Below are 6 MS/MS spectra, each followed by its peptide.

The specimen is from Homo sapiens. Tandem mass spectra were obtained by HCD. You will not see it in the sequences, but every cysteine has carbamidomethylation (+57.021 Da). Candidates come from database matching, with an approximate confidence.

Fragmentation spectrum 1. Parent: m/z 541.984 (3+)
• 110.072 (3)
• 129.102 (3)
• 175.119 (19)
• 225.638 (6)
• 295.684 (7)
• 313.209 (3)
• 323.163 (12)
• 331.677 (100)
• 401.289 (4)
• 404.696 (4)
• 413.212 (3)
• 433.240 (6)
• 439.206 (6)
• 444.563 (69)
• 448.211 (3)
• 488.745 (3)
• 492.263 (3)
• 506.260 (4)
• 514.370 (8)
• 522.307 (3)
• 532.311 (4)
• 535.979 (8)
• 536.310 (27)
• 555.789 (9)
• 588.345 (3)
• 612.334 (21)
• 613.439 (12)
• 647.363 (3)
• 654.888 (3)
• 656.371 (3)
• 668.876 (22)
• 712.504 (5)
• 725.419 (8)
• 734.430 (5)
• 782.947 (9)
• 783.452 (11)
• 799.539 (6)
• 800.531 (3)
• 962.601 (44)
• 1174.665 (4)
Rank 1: RRHPDYSVVLLLR, probability 0.99
Formula: C73H122N24O18
Matched intensity: 73%
Protein: Albumin (ALB, P02768)
Annotation:
175.119 → y1
401.289 → y3
514.370 → y4
613.439 → y5
712.504 → y6
799.539 → y7
962.601 → y8
656.371 → y11 2+
734.430 → y12 2+
313.209 → b2
225.638 → b3 2+
331.677 → b5 2+
413.212 → b6 2+
506.260 → b8 2+
555.789 → b9 2+
612.334 → b10 2+
668.876 → b11 2+
725.419 → b12 2+
647.363 → y11-H2O 2+
433.240 → b3-NH3
323.163 → b5-NH3 2+
404.696 → b6-NH3 2+
448.211 → b7-NH3 2+
535.979 → precursor-H2O 3+
536.310 → precursor-NH3 3+
110.072 → Imm-H

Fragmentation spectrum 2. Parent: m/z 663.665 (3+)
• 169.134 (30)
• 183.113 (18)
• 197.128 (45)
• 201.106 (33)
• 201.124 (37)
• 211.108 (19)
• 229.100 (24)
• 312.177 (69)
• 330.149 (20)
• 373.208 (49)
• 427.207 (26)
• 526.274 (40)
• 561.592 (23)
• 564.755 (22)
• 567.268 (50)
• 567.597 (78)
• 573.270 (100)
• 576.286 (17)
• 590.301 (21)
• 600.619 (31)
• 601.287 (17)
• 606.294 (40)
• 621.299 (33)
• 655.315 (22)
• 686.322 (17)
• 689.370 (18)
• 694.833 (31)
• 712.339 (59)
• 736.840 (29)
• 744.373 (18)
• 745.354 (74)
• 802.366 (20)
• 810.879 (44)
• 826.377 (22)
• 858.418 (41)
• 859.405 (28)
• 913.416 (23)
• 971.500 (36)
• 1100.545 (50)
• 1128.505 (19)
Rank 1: RVPM(ox)TFITNSNGEVDHR, probability 0.90
Formula: C83H133N27O28S
Matched intensity: 38%
Protein: Zinc finger protein 281 (ZNF281, Q9Y2X9)
Annotation:
312.177 → y2
427.207 → y3
526.274 → y4
655.315 → y5
712.339 → y6
826.377 → y7
913.416 → y8
1128.505 → y10
564.755 → y10 2+
621.299 → y11 2+
694.833 → y12 2+
745.354 → y13 2+
686.322 → y12-NH3 2+
736.840 → y13-NH3 2+
606.294 → internal-PM(ox)TFI

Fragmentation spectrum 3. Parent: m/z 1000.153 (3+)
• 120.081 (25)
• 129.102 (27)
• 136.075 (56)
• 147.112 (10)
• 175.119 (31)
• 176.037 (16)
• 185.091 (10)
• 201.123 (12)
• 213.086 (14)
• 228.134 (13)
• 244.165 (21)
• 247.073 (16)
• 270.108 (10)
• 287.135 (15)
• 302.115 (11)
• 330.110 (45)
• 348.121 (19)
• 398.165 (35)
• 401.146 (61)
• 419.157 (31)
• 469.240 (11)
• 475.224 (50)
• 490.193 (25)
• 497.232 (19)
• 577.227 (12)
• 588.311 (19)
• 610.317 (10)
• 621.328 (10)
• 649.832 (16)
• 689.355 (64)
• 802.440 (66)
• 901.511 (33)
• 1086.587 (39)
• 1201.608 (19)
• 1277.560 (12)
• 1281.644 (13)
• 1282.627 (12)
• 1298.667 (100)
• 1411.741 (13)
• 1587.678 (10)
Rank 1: M(ox)ATVASSSSLEKSYELPDGQVITIGNER, probability 0.90
Formula: C126H208N34O48S
Matched intensity: 66%
Protein: POTE ankyrin domain family member F (POTEF, A5A3E0)
Annotation:
175.119 → y1
475.224 → y4
588.311 → y5
689.355 → y6
802.440 → y7
901.511 → y8
1086.587 → y10
1201.608 → y11
1298.667 → y12
649.832 → y12 2+
1411.741 → y13
287.135 → y2-NH3
1281.644 → y12-NH3
302.115 → b3-H2O
1282.627 → b25-NH3 2+
185.091 → internal-PD-CO
201.123 → internal-TV
213.086 → internal-PD
228.134 → internal-QV
270.108 → internal-PDG
398.165 → internal-PDGQ
497.232 → internal-PDGQV
610.317 → internal-PDGQVI
136.075 → Imm-Y

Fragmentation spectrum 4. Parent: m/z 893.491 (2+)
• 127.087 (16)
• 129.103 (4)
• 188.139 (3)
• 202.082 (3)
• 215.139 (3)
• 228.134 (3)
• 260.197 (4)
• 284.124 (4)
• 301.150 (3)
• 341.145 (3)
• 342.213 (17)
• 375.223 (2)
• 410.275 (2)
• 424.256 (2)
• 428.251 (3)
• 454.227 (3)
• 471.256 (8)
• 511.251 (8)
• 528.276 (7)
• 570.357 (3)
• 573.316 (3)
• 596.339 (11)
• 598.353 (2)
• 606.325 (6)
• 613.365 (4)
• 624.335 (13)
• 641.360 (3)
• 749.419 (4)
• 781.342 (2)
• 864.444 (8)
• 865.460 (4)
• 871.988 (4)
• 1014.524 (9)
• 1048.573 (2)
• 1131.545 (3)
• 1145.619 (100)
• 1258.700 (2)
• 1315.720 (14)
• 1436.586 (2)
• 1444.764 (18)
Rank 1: (carb)-GLKEGIPALDNFLDKL, probability 0.98
Formula: C81H132N20O25
Matched intensity: 71%
Protein: Elongation factor 2 (EEF2, P13639)
Annotation:
260.197 → y2
375.223 → y3
749.419 → y6
864.444 → y7
1048.573 → y9
1145.619 → y10
573.316 → y10 2+
1258.700 → y11
1315.720 → y12
1444.764 → y13
342.213 → b3
471.256 → b4
528.276 → b5
641.360 → b6
454.227 → b4-NH3
511.251 → b5-NH3
624.335 → b6-NH3
613.365 → a6
428.251 → internal-LKEG

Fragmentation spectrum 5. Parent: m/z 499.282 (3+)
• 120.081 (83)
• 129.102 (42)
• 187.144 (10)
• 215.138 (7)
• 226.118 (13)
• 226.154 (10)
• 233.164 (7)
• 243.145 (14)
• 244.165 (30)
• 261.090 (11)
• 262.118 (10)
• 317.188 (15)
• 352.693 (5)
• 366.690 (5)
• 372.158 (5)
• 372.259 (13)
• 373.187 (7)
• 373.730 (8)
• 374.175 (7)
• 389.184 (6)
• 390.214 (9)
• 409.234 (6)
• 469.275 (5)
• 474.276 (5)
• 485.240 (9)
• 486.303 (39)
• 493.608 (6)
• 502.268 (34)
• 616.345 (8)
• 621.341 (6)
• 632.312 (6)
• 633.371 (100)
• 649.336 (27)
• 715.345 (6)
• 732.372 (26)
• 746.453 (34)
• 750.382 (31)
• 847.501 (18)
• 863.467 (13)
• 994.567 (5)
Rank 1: KMEIFTLFNKPK, probability 0.99
Formula: C71H114N16O17S
Matched intensity: 94%
Protein: Raftlin (RFTN1, Q14699)
Annotation:
244.165 → y2
372.259 → y3
486.303 → y4
633.371 → y5
317.188 → y5 2+
746.453 → y6
373.730 → y6 2+
847.501 → y7
994.567 → y8
389.184 → b3
502.268 → b4
649.336 → b5
750.382 → b6
863.467 → b7
129.102 → y1-H2O
226.154 → y2-H2O
469.275 → y4-NH3
616.345 → y5-NH3
372.158 → b3-NH3
485.240 → b4-NH3
632.312 → b5-NH3
732.372 → b6-H2O
366.690 → b6-H2O 2+
474.276 → a4
621.341 → a5
493.608 → precursor-NH3 3+
187.144 → internal-TL-CO
215.138 → internal-TL
243.145 → internal-NK
261.090 → internal-ME
262.118 → internal-FN
374.175 → internal-MEI
390.214 → internal-FNK
120.081 → Imm-F

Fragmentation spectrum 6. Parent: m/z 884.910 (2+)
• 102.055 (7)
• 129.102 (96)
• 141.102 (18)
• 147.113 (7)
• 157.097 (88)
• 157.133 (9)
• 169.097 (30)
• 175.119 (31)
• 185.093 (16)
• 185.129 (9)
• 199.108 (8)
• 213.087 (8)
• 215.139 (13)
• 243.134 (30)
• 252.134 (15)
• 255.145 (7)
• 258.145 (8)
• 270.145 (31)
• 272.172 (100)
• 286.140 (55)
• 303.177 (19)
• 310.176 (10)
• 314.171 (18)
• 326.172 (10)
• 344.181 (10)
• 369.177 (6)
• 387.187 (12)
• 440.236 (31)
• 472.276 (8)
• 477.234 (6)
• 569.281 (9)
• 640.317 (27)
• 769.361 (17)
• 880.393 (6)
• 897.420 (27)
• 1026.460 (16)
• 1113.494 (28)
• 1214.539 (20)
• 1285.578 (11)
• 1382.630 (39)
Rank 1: (carb)-LETPATSEQEAEHQR, probability 0.99
Formula: C71H113N23O30
Matched intensity: 72%
Protein: Ras GTPase-activating-like protein IQGAP1 (IQGAP1, P46940)
Annotation:
175.119 → y1
303.177 → y2
440.236 → y3
569.281 → y4
640.317 → y5
769.361 → y6
897.420 → y7
1026.460 → y8
1113.494 → y9
1214.539 → y10
1285.578 → y11
1382.630 → y12
157.097 → b1
286.140 → b2
387.187 → b3
880.393 → y7-NH3
369.177 → b3-H2O
129.102 → a1
258.145 → a2
141.102 → internal-PA-CO
169.097 → internal-PA
199.108 → internal-TP
252.134 → internal-TPA-H2O
270.145 → internal-TPA
102.055 → Imm-E